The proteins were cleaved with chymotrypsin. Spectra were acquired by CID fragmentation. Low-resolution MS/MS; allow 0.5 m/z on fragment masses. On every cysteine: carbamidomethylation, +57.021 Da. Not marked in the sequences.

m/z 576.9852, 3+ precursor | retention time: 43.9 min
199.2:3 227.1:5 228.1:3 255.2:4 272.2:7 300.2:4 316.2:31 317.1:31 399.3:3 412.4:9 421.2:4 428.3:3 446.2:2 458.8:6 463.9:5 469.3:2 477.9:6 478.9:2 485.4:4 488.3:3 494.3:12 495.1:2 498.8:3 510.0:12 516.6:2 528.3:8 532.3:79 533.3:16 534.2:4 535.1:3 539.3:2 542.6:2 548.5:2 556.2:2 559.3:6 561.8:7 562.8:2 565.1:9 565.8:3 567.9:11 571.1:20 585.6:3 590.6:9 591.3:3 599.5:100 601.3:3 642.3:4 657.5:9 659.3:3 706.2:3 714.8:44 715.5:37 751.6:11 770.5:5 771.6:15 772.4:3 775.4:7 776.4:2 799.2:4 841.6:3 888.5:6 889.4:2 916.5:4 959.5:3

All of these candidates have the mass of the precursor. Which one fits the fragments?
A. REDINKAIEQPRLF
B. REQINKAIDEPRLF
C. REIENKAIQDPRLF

The answer is REIENKAIQDPRLF, option C.

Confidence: 0.99
Annotation: y(4) = 532.3, y(6) = 775.4, y(7) = 888.5, y(8) = 959.5, y(10)^2 = 601.3, b(3) = 399.3, b(4) = 528.3, b(5) = 642.3, b(6) = 770.5, b(7) = 841.6, b(7)^2 = 421.2, b(8)^2 = 477.9, b(10)^2 = 599.5, b(7)-H2O^2 = 412.4, parent-H2O^3 = 571.1, y(4) isotope = 533.3, y(6) isotope = 776.4, y(7) isotope = 889.4